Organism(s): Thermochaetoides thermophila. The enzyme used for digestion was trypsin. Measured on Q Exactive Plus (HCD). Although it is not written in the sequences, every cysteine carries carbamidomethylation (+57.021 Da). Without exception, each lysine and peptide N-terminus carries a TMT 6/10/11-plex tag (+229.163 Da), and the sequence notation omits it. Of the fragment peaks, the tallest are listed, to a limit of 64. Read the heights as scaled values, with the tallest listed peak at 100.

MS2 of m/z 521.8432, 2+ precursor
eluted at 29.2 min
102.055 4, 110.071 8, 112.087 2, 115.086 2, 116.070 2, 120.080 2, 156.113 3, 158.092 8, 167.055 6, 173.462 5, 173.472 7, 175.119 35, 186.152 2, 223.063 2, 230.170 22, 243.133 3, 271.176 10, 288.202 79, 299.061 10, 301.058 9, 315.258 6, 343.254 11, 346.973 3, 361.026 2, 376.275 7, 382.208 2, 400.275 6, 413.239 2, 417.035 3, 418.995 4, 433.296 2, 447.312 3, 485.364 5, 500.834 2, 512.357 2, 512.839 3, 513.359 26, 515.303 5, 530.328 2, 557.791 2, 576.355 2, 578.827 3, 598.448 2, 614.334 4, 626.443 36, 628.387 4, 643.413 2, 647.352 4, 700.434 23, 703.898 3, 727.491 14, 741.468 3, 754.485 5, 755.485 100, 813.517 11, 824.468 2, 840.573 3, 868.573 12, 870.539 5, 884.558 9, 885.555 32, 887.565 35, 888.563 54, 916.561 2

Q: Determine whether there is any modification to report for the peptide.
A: No modification to report.

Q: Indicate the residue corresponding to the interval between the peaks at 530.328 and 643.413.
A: For a gap of 113.085, the match is leucine or isoleucine (L/I), with residue mass 113.084.

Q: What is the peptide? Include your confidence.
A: LGLLELR (almost certain)

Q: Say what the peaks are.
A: 102.055 (E immonium), 112.087 (R-NH3 immonium), 158.092 (y1-NH3), 175.119 (y1), 230.170 (intact tag), 243.133 (internal LE), 271.176 (y2-NH3), 288.202 (y2), 315.258 (a1), 343.254 (b1), 400.275 (b2), 413.239 (internal GLLE), 485.364 (a3), 512.839 (prec-H2O++), 513.359 (b3), 530.328 (y4), 598.448 (a4), 626.443 (b4), 643.413 (y5), 700.434 (y6), 727.491 (a5), 755.485 (b5), 840.573 (a6), 868.573 (b6)